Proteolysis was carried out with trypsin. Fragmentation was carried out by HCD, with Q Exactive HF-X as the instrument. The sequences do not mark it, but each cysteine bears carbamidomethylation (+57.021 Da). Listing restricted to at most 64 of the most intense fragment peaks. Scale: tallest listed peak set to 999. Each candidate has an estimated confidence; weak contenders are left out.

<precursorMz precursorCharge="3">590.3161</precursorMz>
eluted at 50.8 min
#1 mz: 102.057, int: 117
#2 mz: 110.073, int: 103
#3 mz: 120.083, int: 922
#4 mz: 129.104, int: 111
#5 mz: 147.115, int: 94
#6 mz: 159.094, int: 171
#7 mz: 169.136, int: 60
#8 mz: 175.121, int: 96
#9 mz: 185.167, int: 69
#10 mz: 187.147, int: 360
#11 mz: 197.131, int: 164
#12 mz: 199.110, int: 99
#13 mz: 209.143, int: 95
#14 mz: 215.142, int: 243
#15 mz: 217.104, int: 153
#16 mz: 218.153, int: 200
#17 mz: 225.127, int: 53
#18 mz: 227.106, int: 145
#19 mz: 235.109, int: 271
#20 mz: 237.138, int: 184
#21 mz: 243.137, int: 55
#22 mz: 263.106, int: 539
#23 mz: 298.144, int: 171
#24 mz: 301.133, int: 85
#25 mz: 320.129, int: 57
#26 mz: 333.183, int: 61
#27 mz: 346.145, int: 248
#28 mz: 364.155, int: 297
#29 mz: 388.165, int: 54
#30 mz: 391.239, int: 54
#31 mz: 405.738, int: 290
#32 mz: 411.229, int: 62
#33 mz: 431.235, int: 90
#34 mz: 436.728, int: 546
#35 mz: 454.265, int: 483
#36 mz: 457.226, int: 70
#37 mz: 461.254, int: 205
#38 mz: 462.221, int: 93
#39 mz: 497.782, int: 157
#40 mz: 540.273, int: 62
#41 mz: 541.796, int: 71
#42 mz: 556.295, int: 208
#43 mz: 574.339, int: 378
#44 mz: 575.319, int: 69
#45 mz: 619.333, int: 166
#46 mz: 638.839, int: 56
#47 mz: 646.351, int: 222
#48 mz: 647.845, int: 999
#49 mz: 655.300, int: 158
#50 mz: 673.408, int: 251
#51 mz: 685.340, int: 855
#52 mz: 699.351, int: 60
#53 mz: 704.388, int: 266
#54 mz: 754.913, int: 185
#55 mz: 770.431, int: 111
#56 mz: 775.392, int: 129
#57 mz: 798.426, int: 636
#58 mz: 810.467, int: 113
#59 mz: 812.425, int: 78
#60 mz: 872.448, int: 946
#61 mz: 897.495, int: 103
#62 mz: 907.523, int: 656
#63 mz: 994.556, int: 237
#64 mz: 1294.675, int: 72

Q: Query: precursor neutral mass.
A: 1767.926 Da, from (m/z − 1.00728) × 3.

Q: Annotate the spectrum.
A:
* 147.115 = y1 +K
* 218.153 = y2 +A
* 333.183 = y3 +D
* 462.221 = y4 +E
* 646.351 = y6 +AI
* 775.392 = y7 +E
* 872.448 = y8 +P
* 436.728 = y8^2
* 237.138 = b2 +HV
* 457.226 = b4 +YG
* 556.295 = b5 +V
* 685.340 = b6 +E
* 798.426 = b7 +I
* 897.495 = b8 +V
* 994.556 = b9 +P
* 497.782 = b9^2
* 129.104 = y1-H2O
* 209.143 = a2
* 770.431 = a7
* 298.144 = internal-PEA
* 411.229 = internal-PEAI
* 540.273 = internal-PEAIE
* 655.300 = internal-PEAIED
* 102.057 = Imm-E
* 110.073 = Imm-H

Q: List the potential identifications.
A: HVYGVEIVPEAIEDAK
How sure: 99%
Probable second peptide in the scan: FDTLGGWSPHVLSAQR/3 at m/z 590.98, with y1 175.121, b2 263.106, b3 364.155, y4 461.254, y5 574.339, y6 673.408, y7 810.467, y8 907.523, y12 1294.675